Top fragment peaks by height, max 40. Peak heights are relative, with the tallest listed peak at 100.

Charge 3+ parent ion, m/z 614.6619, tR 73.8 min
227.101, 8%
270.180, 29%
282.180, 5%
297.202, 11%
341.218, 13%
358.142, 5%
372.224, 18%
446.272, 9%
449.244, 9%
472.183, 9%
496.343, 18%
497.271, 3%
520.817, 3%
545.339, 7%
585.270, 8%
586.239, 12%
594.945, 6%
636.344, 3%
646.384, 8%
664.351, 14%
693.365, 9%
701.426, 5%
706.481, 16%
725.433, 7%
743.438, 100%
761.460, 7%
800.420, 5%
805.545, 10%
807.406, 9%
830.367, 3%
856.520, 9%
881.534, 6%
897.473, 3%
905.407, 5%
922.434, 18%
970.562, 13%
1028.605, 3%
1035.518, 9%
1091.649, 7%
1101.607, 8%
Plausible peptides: {"[Carbamyl]-IIASSPEMNLPTVSALR": "99%"}
PTMs: carbamylation on the N-terminus | Elemental formula: C79H136N22O26S | Explained intensity: 59% | Bonds covered: 10 of 16 | Species: Homo sapiens
Fragment ions: 227.101 = int. PE; 270.180 = b2; 341.218 = b3; 358.142 = int. PEM; 372.224 = y7^2+; 446.272 = y4; 472.183 = int. PEMN; 497.271 = b5-H2O; 545.339 = y5; 585.270 = int. PEMNL; 646.384 = y6; 664.351 = y12^2+; 725.433 = y7-H2O; 743.438 = y7; 856.520 = y8; 970.562 = y9; 1101.607 = y10

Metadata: Organism of origin: Homo sapiens. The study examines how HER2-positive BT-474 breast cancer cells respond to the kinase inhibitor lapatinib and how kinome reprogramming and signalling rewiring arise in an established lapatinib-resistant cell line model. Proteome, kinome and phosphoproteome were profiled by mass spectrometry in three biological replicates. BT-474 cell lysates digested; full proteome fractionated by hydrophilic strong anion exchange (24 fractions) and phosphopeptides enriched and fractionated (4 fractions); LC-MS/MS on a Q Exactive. Experimental condition: strain: BT-474; material: cultured breast cancer cells; extract: full proteome, hydrophilic strong anion exchange fractionation; fraction: 4. Digested with trypsin. Fragmentation method: HCD.